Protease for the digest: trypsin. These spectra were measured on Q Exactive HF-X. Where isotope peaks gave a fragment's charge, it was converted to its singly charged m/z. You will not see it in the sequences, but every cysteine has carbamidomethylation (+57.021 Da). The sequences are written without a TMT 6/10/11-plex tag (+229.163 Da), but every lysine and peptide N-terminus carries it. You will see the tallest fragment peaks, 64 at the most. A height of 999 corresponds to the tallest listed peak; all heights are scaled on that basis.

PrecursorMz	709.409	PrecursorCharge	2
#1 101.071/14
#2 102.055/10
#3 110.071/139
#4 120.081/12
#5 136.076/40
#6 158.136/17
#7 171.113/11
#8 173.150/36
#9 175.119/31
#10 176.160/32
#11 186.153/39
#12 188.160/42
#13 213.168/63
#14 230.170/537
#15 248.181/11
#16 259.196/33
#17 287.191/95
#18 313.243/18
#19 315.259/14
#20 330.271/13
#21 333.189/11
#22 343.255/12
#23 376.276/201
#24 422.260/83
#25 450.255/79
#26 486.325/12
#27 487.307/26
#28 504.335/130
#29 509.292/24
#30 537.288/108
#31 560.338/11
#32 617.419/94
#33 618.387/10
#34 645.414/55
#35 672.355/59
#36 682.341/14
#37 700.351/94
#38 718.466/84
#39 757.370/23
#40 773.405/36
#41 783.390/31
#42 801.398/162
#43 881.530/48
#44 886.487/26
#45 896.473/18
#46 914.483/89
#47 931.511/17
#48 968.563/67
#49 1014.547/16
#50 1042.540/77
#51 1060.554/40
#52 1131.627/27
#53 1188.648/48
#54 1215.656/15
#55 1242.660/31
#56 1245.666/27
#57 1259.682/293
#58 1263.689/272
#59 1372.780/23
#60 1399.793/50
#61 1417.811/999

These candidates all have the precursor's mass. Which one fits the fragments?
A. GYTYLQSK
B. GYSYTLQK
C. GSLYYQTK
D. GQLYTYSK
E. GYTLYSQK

B
Matched b and y ions: 6 for A, 14 for B, 6 for C, 4 for D and 8 for E.

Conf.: almost certain
Peak identities:
ion	m/z
y1	376.276
y2	504.335
y3	617.419
y4	718.466
y5	881.530
y6	968.563
y7	1131.627
b1	287.191
b2	450.255
b3	537.288
b4	700.351
b5	801.398
b6	914.483
b7	1042.540
y2-H2O	486.325
y2-NH3	487.307
b4-H2O	682.341
b5-H2O	783.390
b6-H2O	896.473
a1	259.196
a2	422.260
a3	509.292
a4	672.355
a5	773.405
a6	886.487
a7	1014.547
parent	1417.811
Imm-Q	101.071
Imm-Y	136.076
whole tag	230.170